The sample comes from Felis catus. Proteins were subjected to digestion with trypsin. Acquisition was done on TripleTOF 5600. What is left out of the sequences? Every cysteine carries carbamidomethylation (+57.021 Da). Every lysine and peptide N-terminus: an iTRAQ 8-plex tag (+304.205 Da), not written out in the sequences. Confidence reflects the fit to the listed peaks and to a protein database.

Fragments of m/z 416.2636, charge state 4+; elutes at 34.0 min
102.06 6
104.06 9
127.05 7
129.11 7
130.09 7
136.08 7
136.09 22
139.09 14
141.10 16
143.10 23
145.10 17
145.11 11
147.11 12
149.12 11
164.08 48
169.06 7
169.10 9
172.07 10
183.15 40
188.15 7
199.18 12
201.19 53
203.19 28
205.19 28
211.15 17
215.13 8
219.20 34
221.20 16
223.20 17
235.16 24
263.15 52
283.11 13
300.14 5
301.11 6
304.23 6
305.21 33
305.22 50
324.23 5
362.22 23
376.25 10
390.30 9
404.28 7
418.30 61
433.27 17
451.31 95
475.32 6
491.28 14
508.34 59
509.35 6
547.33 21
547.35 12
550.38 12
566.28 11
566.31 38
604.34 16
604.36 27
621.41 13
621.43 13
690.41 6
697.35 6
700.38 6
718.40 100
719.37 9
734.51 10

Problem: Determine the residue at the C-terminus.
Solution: That is lysine (K).

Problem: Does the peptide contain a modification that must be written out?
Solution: No modification to report.

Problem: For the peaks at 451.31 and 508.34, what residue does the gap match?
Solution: The peaks are 57.03 apart, matching glycine (G) with residue mass 57.02.

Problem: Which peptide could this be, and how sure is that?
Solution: LEGNPIILGK
How sure: very high, 99%

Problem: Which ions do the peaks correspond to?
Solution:
- y1, 451.31
- y2, 508.34
- y3, 621.43
- y4, 734.51
- b1, 418.30
- b2, 547.35
- b3, 604.36
- b4, 718.40
- b4-H2O, 700.38
- a1, 390.30
- a4, 690.41
- int EGN, 301.11
- intact tag, 305.21

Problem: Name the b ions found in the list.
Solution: b1, b2, b3 and b4.

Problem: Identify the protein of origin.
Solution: Mimecan (OGN, A0ABI7X2D5), residues 272 to 281.

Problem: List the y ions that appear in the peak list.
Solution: y1, y2, y3 and y4.

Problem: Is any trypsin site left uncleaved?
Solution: No site was missed.